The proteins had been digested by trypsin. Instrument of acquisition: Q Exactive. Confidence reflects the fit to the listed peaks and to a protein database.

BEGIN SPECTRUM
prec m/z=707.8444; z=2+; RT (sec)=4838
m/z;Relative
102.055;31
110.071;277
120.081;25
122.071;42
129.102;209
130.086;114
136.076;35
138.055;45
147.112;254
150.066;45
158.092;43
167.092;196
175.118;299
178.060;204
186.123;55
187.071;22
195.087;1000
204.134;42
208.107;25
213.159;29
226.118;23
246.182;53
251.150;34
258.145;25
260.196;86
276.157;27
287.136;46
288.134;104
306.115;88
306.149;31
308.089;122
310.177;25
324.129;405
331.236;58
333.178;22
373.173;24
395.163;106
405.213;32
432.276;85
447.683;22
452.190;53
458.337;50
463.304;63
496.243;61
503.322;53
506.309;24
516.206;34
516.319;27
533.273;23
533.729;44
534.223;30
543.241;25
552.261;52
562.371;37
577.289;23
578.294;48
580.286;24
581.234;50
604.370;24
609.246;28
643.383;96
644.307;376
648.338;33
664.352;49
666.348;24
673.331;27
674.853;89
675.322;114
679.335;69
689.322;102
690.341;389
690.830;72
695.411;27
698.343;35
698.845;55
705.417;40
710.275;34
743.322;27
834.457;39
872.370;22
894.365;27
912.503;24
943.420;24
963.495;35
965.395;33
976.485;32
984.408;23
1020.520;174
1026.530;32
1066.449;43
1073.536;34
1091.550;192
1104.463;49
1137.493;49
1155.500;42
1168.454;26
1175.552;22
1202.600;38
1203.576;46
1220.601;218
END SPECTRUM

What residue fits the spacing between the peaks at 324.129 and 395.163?
Spacing 71.034 -> alanine (A), residue mass 71.037.

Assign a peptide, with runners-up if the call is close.
GHEAGEETTATAIK [0.99]

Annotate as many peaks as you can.
195.087 [b2], 324.129 [b3], 110.071 [Imm-H], 147.112 [y1], 1220.601 [y12], 129.102 [y1-H2O], 167.092 [a2], 1091.550 [y11], 1020.520 [y10], 130.086 [y1-NH3], 395.163 [b4], 306.115 [b3-H2O], 260.196 [y2], 432.276 [y4], 679.335 [y13++], 331.236 [y3], 698.845 [prec-H2O++], 503.322 [y5], 452.190 [b5], 581.234 [b6], 1137.493 [b12-H2O], 1203.576 [y12-NH3], 533.729 [b11-H2O++], 1066.449 [b11-H2O], 1155.500 [b12], 705.417 [y7], 834.457 [y8], 1202.600 [y12-H2O], 963.495 [y9], 1073.536 [y11-H2O], 710.275 [b7], 965.395 [b10-H2O], 102.055 [Imm-E], 894.365 [b9-H2O], 604.370 [y6], 187.071 [internal-GE], 447.683 [b9-H2O++]

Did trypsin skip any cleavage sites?
No missed cleavages.

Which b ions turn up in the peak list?
b2, b3, b4, b5, b6, b7 and b12.